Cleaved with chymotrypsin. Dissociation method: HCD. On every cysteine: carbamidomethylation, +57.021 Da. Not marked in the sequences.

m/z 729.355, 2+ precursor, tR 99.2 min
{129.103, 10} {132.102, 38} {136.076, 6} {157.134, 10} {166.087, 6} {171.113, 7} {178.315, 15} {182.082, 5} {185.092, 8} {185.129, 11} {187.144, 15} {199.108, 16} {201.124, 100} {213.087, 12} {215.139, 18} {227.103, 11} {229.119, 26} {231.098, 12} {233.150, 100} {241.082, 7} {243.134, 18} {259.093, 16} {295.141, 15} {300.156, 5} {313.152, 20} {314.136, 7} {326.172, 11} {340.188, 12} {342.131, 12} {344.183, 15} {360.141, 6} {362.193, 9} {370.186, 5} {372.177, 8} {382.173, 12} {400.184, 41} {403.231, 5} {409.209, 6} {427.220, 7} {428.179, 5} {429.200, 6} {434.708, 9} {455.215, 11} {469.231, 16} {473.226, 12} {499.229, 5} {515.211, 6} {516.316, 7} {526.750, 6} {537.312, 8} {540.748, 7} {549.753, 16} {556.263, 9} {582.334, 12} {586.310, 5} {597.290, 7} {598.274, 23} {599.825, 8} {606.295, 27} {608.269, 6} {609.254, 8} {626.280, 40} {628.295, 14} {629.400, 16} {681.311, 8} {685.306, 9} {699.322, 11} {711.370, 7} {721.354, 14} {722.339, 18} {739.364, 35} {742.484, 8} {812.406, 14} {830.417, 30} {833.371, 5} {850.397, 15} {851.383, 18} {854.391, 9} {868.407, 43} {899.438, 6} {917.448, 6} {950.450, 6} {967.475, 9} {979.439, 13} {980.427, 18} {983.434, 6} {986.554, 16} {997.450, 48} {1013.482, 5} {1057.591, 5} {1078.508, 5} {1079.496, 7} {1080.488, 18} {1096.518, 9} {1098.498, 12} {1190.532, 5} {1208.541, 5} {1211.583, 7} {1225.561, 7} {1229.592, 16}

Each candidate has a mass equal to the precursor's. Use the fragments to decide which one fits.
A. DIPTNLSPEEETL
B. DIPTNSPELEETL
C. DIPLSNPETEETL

Answer B: DIPTNSPELEETL. A count of matched b and y ions gives 11 for A, 14 for B and 9 for C.

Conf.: 99%
What each peak is: 132.102: y1, 233.150: y2, 362.193: y3, 830.417: y7, 917.448: y8, 1229.592: y11, 229.119: b2, 326.172: b3, 427.220: b4, 628.295: b6, 854.391: b8, 967.475: b9, 1096.518: b10, 1225.561: b11, 215.139: y2-H2O, 344.183: y3-H2O, 473.226: y4-H2O, 586.310: y5-H2O, 812.406: y7-H2O, 899.438: y8-H2O, 1013.482: y9-H2O, 1211.583: y11-H2O, 409.209: b4-H2O, 950.450: b9-NH3, 1078.508: b10-H2O, 1079.496: b10-NH3, 1208.541: b11-NH3, 201.124: a2, 295.141: int PTN-H2O, 313.152: int PTN, 314.136: int SPE, 340.188: int PEL, 342.131: int EET-H2O, 360.141: int EET, 372.177: int ELE, 400.184: int PTNS, 428.179: int NSPE, 469.231: int PELE, 598.274: int PELEE, 626.280: int PTNSPE, 699.322: int PELEET